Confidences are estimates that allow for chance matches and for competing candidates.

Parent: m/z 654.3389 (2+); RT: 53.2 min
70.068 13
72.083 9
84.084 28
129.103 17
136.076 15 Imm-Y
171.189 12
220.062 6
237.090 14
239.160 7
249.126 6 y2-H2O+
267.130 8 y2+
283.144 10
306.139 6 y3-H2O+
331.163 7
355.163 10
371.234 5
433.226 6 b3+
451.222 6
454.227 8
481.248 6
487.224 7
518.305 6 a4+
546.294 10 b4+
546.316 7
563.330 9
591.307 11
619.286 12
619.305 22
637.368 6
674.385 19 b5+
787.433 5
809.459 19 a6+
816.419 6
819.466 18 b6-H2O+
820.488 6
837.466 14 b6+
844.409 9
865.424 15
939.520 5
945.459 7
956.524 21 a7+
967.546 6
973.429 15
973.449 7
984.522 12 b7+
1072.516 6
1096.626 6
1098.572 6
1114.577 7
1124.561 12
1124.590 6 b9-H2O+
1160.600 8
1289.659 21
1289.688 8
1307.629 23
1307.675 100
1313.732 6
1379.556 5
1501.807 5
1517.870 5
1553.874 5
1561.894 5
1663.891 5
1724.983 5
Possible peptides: {"REFLKYFGTF": 0.99}
Modifications: none; Chemical formula: C65H90N14O15; Calculated monoisotopic mass: 1306.6710 Da; Explained intensity: 23%; Cleavages seen: 6 of 9; Neutral mass: 1306.663 Da; Order taken from the database: R1-F3, T9-F10

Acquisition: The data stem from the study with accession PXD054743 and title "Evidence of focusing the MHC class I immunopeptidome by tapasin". Derived from Homo sapiens. Conditions of this sample: strain: LCL 721.220; material: B-lymphoblast cell line; genotype: HLA-B*44:02 with tapasin; extract: MHC class I immunoaffinity purified peptides, acid eluted; fraction: 2. No protease digestion was performed before the peptides were measured. Spectra were acquired on TripleTOF 5600.